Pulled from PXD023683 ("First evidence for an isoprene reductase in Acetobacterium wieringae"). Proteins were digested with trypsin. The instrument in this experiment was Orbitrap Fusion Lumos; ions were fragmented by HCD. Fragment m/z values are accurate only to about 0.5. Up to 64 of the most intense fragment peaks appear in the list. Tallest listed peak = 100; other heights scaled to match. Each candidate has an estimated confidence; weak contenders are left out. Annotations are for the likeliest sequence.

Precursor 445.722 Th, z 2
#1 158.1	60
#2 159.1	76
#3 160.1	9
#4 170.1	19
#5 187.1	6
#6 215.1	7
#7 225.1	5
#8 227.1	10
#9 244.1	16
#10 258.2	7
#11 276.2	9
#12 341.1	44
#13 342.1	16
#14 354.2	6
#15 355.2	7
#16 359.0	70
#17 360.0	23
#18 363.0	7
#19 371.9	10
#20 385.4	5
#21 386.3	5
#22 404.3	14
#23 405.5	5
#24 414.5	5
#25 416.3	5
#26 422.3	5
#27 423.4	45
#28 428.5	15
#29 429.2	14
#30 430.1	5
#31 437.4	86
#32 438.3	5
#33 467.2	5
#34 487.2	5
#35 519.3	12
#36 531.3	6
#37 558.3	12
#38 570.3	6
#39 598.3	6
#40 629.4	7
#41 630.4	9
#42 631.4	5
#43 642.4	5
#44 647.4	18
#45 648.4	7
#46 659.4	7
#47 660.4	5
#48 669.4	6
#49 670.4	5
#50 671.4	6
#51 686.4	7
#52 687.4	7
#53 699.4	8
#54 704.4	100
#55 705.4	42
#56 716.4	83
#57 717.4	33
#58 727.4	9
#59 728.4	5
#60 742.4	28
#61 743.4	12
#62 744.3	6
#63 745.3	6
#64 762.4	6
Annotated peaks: 276.2 -> y2, 404.3 -> y3, 519.3 -> y4, 647.4 -> y5, 704.4 -> y6, 244.1 -> b2, 487.2 -> b4, 258.2 -> y2-H2O, 386.3 -> y3-H2O, 629.4 -> y5-H2O, 630.4 -> y5-NH3, 686.4 -> y6-H2O, 227.1 -> b2-NH3, 354.2 -> b3-H2O, 355.2 -> b3-NH3, 598.3 -> b5-NH3, 727.4 -> b6-NH3, 405.5 -> y3 isotope, 648.4 -> y5 isotope, 705.4 -> y6 isotope, 728.4 -> b6-NH3 isotope
Best match: WGQDKEK
Conf.: 99%
Calculated mass: 889.4294 Da | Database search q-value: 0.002 | Observed mass: 889.429 Da